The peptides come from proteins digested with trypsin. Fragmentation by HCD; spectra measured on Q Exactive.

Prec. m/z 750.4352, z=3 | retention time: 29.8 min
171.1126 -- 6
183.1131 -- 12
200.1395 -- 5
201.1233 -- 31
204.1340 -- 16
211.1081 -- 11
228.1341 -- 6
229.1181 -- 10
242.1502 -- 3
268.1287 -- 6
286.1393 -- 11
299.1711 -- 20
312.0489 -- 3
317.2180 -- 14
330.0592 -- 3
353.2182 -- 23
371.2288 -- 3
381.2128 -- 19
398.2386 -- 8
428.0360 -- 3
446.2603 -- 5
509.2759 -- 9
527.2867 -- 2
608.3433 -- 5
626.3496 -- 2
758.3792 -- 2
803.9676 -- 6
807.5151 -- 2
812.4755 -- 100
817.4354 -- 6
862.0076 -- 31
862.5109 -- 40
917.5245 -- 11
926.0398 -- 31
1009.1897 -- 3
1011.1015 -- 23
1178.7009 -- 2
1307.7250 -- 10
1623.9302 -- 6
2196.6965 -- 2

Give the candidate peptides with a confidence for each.
EVGLQVPLVVRLEGTNVELGK 0.99

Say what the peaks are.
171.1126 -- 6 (int GL)
183.1131 -- 12 (none)
200.1395 -- 5 (int QV-CO)
201.1233 -- 31 (a2)
204.1340 -- 16 (y2)
211.1081 -- 11 (b2-H2O)
228.1341 -- 6 (int QV)
229.1181 -- 10 (b2)
242.1502 -- 3 (int LQ)
268.1287 -- 6 (b3-H2O)
286.1393 -- 11 (b3)
299.1711 -- 20 (int GLQ)
312.0489 -- 3 (none)
317.2180 -- 14 (y3)
330.0592 -- 3 (none)
353.2182 -- 23 (none)
371.2288 -- 3 (none)
381.2128 -- 19 (b4-H2O)
398.2386 -- 8 (int VGLQ)
428.0360 -- 3 (none)
446.2603 -- 5 (y4)
509.2759 -- 9 (b5-H2O)
527.2867 -- 2 (b5)
608.3433 -- 5 (y11++)
626.3496 -- 2 (b6)
758.3792 -- 2 (none)
803.9676 -- 6 (y15-NH3++)
807.5151 -- 2 (none)
812.4755 -- 100 (y15++)
817.4354 -- 6 (y8)
862.0076 -- 31 (y16++)
862.5109 -- 40 (y16++ M+1)
917.5245 -- 11 (y17-NH3++)
926.0398 -- 31 (y17++)
1009.1897 -- 3 (none)
1011.1015 -- 23 (none)
1178.7009 -- 2 (none)
1307.7250 -- 10 (none)
1623.9302 -- 6 (y15)
2196.6965 -- 2 (none)

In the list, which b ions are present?
b2, b3, b5 and b6.

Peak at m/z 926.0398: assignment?
The ion y17++ accounts for m/z 926.0398: the last 17 residues (QVPLVVRLEGTNVELGK), charge 2+.

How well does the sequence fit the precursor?
+2.1 ppm, based on a calculated m/z of 750.4336.